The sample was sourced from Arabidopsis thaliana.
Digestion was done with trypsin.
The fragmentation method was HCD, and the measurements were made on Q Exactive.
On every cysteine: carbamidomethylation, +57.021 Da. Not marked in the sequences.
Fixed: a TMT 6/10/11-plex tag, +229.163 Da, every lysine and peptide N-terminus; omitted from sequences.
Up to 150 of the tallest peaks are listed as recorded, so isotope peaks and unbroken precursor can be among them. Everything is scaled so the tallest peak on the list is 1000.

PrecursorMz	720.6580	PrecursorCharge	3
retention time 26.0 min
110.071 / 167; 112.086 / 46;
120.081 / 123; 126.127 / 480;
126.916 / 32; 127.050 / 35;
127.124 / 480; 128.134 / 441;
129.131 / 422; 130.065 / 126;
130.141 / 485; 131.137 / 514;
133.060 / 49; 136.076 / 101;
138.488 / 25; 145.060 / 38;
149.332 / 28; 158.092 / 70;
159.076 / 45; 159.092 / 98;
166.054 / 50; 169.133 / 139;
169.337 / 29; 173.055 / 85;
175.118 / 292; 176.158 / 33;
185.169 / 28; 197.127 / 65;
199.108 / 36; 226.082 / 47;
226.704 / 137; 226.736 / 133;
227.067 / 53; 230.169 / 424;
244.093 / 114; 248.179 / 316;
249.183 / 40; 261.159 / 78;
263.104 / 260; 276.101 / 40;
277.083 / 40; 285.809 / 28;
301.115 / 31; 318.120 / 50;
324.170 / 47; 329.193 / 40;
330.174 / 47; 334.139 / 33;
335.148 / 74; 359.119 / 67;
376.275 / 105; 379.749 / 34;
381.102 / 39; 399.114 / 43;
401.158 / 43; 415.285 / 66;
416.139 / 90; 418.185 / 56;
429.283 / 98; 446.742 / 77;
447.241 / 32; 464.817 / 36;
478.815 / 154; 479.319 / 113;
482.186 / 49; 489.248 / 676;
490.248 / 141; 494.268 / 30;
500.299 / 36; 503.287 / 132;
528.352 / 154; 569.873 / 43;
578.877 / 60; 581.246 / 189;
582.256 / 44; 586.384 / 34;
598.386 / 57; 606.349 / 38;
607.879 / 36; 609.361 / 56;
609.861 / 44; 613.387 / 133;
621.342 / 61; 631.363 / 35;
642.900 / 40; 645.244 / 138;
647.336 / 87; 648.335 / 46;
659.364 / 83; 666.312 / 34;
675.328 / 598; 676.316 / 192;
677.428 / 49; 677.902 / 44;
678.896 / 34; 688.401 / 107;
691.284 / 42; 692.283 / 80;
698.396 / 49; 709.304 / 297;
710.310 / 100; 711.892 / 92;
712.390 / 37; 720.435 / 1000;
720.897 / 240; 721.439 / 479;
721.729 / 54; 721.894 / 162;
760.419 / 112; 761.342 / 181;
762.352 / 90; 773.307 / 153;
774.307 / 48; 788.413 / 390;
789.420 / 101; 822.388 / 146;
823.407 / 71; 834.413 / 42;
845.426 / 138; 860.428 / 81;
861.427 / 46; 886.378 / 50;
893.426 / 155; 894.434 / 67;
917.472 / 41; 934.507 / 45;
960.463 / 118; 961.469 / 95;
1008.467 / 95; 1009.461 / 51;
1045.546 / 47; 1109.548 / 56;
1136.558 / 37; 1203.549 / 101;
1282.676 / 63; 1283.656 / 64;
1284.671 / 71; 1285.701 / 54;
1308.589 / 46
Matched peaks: immonium R-NH3 at 112.086 | reporter ion at 126.127 | reporter ion at 127.124 | reporter ion at 128.134 | reporter ion at 129.131 | reporter ion at 130.141 | reporter ion at 131.137 | immonium Y at 136.076 | y1-NH3 at 158.092 | immonium W at 159.092 | y1 at 175.118 | tag ion at 230.169 | internal GDQ at 301.115 | y2-NH3 at 318.120 | y2 at 335.148 | internal DQD at 359.119 | internal GDQD at 416.139 | y3-CH4SO at 418.185 | y3 at 482.186 | b3 at 489.248 | b3 iso1 at 490.248 | y4-CH4SO at 581.246 | y4-CH4SO iso1 at 582.256 | y4 at 645.244 | a4 at 647.336 | a4 iso1 at 648.335 | b4 at 675.328 | y5-CH4SO at 709.304 | y5-CH4SO iso1 at 710.310 | a5 at 760.419 | y5 at 773.307 | y5 iso1 at 774.307 | b5 at 788.413 | b5 iso1 at 789.420 | y6-CH4SO at 822.388 | b6 at 845.426 | y6 at 886.378 | y7-CH4SO at 893.426 | y7-CH4SO iso1 at 894.434 | b7 at 960.463 | b7 iso1 at 961.469 | b9 at 1203.549
Best candidate: GSDWLGDQDAIQYM(+15.99)CR, almost certain
Theoretical neutral mass: 2158.9615 Da | Precursor mass error: -4.3 ppm | Neutral mass: 2158.952 Da | Order not shown by the fragments: G1-D3, Q8-D9